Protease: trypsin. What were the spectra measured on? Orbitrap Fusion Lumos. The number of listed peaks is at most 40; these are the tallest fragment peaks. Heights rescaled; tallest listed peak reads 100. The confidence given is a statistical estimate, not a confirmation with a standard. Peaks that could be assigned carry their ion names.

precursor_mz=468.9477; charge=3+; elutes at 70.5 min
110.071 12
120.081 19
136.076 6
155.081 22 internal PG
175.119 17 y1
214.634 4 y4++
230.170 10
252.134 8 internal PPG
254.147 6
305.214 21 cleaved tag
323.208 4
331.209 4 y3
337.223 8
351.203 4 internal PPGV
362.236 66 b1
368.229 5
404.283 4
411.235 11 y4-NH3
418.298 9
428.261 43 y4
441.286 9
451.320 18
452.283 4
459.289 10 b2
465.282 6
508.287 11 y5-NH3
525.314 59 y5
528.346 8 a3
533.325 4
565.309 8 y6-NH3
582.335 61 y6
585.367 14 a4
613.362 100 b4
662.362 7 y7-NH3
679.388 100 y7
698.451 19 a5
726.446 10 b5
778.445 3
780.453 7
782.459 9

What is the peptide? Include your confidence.
[TMTpro]-GPPGIPGPPGVR
Conf.: 99%

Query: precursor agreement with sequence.
The theoretical value, m/z 468.9476, yields a relative error of +0.2 ppm.